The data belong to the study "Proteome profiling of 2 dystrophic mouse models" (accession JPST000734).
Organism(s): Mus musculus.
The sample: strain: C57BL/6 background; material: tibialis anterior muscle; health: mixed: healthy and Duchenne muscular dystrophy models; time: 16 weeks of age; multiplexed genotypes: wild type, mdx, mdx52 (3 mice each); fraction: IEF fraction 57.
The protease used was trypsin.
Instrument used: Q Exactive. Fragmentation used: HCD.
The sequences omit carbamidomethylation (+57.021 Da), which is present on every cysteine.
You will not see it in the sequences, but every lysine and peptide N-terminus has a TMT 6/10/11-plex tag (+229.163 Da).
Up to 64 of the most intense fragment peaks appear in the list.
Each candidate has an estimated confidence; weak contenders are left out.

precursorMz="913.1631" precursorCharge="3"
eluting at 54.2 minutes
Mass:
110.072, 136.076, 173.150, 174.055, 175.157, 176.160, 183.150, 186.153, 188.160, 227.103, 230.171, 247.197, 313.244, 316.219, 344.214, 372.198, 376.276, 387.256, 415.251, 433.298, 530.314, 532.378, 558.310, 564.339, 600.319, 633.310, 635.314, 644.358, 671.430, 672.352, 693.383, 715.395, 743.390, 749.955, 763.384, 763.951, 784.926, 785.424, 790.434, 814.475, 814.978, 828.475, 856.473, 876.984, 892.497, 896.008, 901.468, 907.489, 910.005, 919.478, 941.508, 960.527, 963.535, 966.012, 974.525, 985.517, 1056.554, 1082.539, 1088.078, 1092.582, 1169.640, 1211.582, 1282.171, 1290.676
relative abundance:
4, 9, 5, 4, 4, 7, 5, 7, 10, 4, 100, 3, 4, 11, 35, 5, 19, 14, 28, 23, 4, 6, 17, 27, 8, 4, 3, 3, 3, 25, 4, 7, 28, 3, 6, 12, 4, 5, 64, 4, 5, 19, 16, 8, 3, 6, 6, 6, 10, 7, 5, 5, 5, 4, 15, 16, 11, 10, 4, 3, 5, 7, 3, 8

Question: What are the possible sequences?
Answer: NAE[Methyl]NAIEALKEYEPEMGK
Reliability: 90%
Runners-up: n/a

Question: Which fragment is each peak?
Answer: immonium Y at 136.076, int. EP at 227.103, cleaved tag at 230.171, a1 at 316.219, b1 at 344.214, y1 at 376.276, a2 at 387.256, b2 at 415.251, y2 at 433.298, a3 at 530.314, b3 at 558.310, y3 at 564.339, a4 at 644.358, int. EALK at 671.430, b4 at 672.352, y4 at 693.383, a5 at 715.395, b5 at 743.390, b10++ at 763.951, y9++ at 784.926, y9++ isotope at 785.424, y5 at 790.434, b11++ at 828.475, b6 at 856.473, y11++ at 876.984, y6-H2O at 901.468, parent-NH3+++ at 907.489, b12++ at 910.005, y6 at 919.478, y12++ at 941.508, b13-NH3++ at 966.012, b13++ at 974.525, b7 at 985.517, b8 at 1056.554, y7 at 1082.539, b9 at 1169.640, y8 at 1211.582

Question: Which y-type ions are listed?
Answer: y1, y2, y3, y4, y5, y6, y7, y8, y9, y11 and y12.

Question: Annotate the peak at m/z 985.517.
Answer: At m/z 985.517 the ion is b7, which denotes the first 7 residues (NAENAIE), charge 1+.

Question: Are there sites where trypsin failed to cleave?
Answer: 1 left uncut: after K10.